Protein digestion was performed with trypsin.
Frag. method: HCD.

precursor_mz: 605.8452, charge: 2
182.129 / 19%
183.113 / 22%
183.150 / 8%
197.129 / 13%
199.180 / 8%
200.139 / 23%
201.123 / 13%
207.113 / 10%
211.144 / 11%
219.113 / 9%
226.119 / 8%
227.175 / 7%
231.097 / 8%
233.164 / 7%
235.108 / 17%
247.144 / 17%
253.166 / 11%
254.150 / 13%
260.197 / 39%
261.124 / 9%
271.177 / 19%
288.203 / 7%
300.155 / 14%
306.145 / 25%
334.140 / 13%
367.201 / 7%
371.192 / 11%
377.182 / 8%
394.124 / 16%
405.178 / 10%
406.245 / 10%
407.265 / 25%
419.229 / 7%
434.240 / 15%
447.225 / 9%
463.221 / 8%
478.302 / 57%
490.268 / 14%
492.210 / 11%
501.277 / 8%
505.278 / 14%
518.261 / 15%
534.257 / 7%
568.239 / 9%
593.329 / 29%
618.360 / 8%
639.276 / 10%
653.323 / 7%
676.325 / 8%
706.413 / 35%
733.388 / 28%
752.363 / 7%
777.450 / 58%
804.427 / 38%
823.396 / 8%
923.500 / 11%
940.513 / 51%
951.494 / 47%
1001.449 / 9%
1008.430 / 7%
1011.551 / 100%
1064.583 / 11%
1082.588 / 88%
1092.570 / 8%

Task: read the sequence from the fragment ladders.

The precursor appears at m/z 605.8452 with charge 2+; its neutral mass is 1209.676 Da.

In the y series, reading runs from the C-terminus and begins at water plus a proton (19.018):
y2 260.197: +241.179 = possibly K + L/I (order not shown)
y3 407.265: +147.068 = F
y4 478.302: +71.037 = A
y5 593.329: +115.027 = D
y6 706.413: +113.084 = L/I
y7 777.450: +71.037 = A
y8 940.513: +163.063 = Y
y9 1011.551: +71.038 = A
y10 1082.588: +71.037 = A
From the final y ion to the full peptide (MH+): 128.10 = K

Beginning at a proton (1.007), read the b ions from the N-terminus:
b2 200.139: +199.132 = possibly A + K (order not shown)
b3 271.177: +71.038 = A
b4 434.240: +163.063 = Y
b5 505.278: +71.038 = A
b6 618.360: +113.082 = L/I
b7 733.388: +115.028 = D
b8 804.427: +71.039 = A
b9 951.494: +147.067 = F
b10 1064.583: +113.089 = L/I
Mass difference, last b ion to MH+ minus H2O: 128.09 = K

Matched to KAAYAIDAFLK, 1209.676 Da calc. The mass differences alone cannot distinguish L from I.

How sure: 0.99
Marked peaks: 182.13 b2-18, 183.11 b2-17, 200.14 b2, 207.11 AY-28 internal, 219.11 AF internal, 235.11 AY internal, 253.17 b3-18, 254.15 b3-17, 260.20 y2, 271.18 b3, 300.16 AID internal, 306.15 AAY internal, 334.14 DAF internal, 367.20 b7^2, 371.19 AIDA internal, 377.18 AAYA internal, 406.25 a4, 407.27 y3, 419.23 AYAI internal, 434.24 b4, 447.23 IDAF internal, 463.22 YAID internal, 478.30 y4, 505.28 b5, 593.33 y5, 618.36 b6, 706.41 y6, 733.39 b7, 777.45 y7, 804.43 b8, 923.50 a9, 940.51 y8, 951.49 b9, 1011.55 y9, 1064.58 b10, 1082.59 y10